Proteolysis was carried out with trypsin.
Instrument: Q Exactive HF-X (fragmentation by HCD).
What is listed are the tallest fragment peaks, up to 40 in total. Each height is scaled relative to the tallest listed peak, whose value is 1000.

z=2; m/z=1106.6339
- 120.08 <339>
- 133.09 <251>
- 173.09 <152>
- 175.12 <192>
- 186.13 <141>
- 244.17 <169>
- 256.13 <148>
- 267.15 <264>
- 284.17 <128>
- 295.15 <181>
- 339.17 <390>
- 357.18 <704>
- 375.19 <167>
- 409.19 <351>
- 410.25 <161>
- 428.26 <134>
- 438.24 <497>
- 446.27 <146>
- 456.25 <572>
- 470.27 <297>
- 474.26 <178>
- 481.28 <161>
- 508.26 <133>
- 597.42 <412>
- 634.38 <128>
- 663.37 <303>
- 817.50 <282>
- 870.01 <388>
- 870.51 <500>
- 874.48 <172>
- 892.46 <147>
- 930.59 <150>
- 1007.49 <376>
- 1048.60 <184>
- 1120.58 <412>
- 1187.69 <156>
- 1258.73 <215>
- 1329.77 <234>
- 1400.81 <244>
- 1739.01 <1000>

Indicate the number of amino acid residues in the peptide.
The peptide has 22 residues.

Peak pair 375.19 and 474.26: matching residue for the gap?
The interval measures 99.07 and matches valine (V), residue mass 99.07.

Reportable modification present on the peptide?
No, none to report.

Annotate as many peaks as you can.
175.12 y1 +R
597.42 y5
817.50 y7 +GY
930.59 y8 +I
1187.69 y10 +QE
1258.73 y11 +A
1329.77 y12 +A
1400.81 y13 +A
1739.01 y17
870.01 y17++
173.09 b2 +TA
375.19 b4 +TT
474.26 b5 +V
256.13 b3-H2O
357.18 b4-H2O
456.25 b5-H2O
446.27 a5
410.25 int. PGALA
481.28 int. PGALAA
870.51 y17++ isotope

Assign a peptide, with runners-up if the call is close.
TATTVPGALAAAQEIGYPVLIR [0.99]

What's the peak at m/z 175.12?
That peak, m/z 175.12, is y1: the last residue (R), charge 1+.

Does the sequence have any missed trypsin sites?
There are none.

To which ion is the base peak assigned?
The peak at m/z 1739.01 is assigned to y17, which represents the last 17 residues (PGALAAAQEIGYPVLIR), charge 1+.